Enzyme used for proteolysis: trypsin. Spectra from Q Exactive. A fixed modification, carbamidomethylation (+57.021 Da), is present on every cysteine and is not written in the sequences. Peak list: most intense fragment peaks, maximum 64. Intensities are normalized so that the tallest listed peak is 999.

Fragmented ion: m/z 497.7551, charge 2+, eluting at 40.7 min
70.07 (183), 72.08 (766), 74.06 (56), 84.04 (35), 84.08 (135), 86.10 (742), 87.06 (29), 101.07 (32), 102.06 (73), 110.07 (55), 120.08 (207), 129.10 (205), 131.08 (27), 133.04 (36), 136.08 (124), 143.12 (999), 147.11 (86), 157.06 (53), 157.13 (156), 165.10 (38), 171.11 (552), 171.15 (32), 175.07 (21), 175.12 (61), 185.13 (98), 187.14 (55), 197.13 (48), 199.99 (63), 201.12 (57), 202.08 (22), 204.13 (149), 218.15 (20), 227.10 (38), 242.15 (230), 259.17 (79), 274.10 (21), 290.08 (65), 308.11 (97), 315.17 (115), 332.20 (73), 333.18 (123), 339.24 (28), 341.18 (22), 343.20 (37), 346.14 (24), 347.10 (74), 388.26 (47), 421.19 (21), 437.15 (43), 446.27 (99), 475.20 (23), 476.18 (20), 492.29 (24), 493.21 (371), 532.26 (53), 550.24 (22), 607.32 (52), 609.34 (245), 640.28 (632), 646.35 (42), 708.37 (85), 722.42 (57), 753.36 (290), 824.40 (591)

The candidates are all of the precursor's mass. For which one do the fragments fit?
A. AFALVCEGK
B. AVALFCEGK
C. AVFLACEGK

Select B (AVALFCEGK).

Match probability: 99%
Matched peaks:
72.08  immonium V
84.04  immonium E-H2O
84.08  immonium K-NH3
86.10  immonium L/I
102.06  immonium E
120.08  immonium F
129.10  y1-H2O
133.04  immonium C(cam)
143.12  a2
147.11  y1
157.13  int. AL-CO
171.11  b2
185.13  int. AL
204.13  y2
242.15  b3
290.08  int. CE
308.11  int. FC
315.17  y3-H2O
332.20  int. ALF
333.18  y3
347.10  int. CEG
421.19  int. LFC
437.15  int. FCE
475.20  y4-H2O
476.18  y4-NH3
493.21  y4
640.28  y5
753.36  y6
824.40  y7